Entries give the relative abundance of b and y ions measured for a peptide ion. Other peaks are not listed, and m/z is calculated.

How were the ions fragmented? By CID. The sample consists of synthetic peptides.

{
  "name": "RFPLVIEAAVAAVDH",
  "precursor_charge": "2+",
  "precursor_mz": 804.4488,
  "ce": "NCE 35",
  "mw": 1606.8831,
  "moz": [271.104,304.177,370.172,428.258,441.209,463.777,499.295,512.246,514.314,548.829,584.348,604.338,611.315,613.382,619.866,669.401,682.352,726.466,753.389,855.509,882.432,926.546,995.516,997.583,1094.584,1096.651,1167.688,1238.726,1304.721,1337.794,1451.789,1452.821],
  "abundance": [28,4,14,6,20,24,54,33,9,48,46,1,14,19,18,9,8,22,13,23,11,13,11,37,5,57,33,47,5,86,6,100],
  "ann": ["y2","b2","y3","b7++","y4","b8++","b9++","y5","b4","b10++","b11++","y12++","y6","b5","b12++","b13++","y7","b6","y8","b7","y9","b8","y10","b9","y11","b10","b11","b12","y13","b13","y14","b14"]
}

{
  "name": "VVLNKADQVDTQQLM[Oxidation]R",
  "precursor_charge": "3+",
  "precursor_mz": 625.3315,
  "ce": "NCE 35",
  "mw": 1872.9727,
  "moz": [199.144,312.228,322.154,346.181,370.719,396.705,426.271,434.748,435.238,454.219,484.282,503.753,541.796,554.366,563.297,567.782,592.320,656.349,660.814,691.356,720.378,724.862,740.430,776.920,781.883,792.403,838.425,850.438,868.489,887.959,907.430,967.557,1006.499,1082.584],
  "abundance": [11,5,6,2,2,7,2,1,13,6,7,8,9,13,17,7,13,9,20,8,10,1,5,9,23,14,100,7,8,5,15,6,4,3],
  "ann": ["b2","b3","y2","y5++","b7++","y6++","b4","b8++","y3","y7++","b9++","y8++","b10++","b5","y4","y9++","b11++","b12++","y11++","y5","b13++","y12++","b7","b14++","y13++","y6","y14++","b15++","b8","y15++","y7","b9","y8","b10"]
}

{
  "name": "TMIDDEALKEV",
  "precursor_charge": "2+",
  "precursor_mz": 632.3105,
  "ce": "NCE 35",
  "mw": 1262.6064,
  "moz": [233.095,247.129,344.697,346.180,375.224,402.211,459.724,461.206,488.308,509.250,516.266,559.345,573.771,576.233,581.787,688.388,705.276,776.313,803.415,889.397,918.441,1017.492,1031.526,1146.535],
  "abundance": [8,6,1,4,19,4,2,4,5,6,7,19,100,6,3,4,2,5,4,21,10,19,23,12],
  "ann": ["b2","y2","y6++","b3","y3","y7++","y8++","b4","y4","b9++","y9++","y5","b10++","b5","y10++","y6","b6","b7","y7","b8","y8","b9","y9","b10"]
}

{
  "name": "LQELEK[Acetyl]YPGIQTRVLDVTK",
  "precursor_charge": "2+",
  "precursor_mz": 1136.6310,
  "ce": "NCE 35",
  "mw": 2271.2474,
  "moz": [347.229,371.193,462.256,484.277,575.340,663.891,674.408,783.425,799.930,830.509,894.996,931.557,946.488,951.538,963.520,1013.054,1016.060,1043.541,1059.616,1063.578,1080.089,1100.562,1172.700,1213.646,1229.721,1326.774,1341.705,1442.753,1489.837,1598.854,1659.943,1697.922,1788.985,1811.006,1902.069,1926.033],
  "abundance": [4,2,3,1,2,3,1,6,2,9,4,6,10,8,3,3,11,2,13,4,6,2,2,3,6,100,1,2,31,3,9,2,4,7,1,19],
  "ann": ["y3","b3","y4","b4","y5","y12++","y6","b6","b13++","y7","y15++","y8","b7","y16++","b16++","b17++","y17++","b8","y9","b18++","y18++","b9","y10","b10","y11","y12","b11","b12","y13","b13","y14","b14","y15","b15","y16","b16"]
}